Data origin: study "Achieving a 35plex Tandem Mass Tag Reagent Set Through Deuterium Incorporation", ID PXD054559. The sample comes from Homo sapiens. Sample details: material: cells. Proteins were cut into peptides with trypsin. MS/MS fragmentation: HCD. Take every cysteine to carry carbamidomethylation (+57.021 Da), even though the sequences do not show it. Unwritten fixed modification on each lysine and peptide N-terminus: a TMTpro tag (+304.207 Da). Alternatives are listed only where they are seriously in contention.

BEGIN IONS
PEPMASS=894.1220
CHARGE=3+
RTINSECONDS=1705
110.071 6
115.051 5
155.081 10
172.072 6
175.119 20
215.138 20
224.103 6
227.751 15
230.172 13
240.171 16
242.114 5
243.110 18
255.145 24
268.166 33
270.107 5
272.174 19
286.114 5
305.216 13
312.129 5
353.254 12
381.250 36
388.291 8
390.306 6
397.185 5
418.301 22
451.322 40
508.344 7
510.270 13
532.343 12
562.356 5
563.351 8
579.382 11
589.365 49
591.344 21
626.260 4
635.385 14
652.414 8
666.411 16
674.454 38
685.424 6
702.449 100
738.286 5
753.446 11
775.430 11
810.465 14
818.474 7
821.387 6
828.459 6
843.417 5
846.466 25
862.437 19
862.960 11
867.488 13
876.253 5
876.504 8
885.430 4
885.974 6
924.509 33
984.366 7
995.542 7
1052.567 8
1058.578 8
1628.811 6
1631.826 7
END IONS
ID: INGIPSGDGGGGGGGGNGAGGGSSQK (very high)
Mods: only the fixed ones; Molecular formula: C96[13C]14H180N32[15N]4O41; Calculated monoisotopic mass: 2679.3458 Da; Bond coverage: 14 of 25; Protein: Myotubularin-related protein 10 (MTMR10, Q9NXD2); Species: Homo sapiens; Precursor neutral mass: 2679.344 Da; Residues whose order the peaks leave open: P5-D8, G9-N17
Assigned peaks:
internal GG	115.05
internal NG	172.07
internal PSG-18	224.10
internal PSG	242.11
internal NGA	243.11
internal GIP	268.17
internal GGGN	286.11
whole tag	305.22
a1	390.31
b1	418.30
y1	451.32
b2	532.34
y2-17	562.36
y2	579.38
b3	589.37
y3	666.41
a4	674.45
b4-17	685.42
b4	702.45
y4	753.45
y5	810.47
y6	867.49
y7	924.51
y8	995.54
y9	1052.57
b8	1058.58
b17	1628.81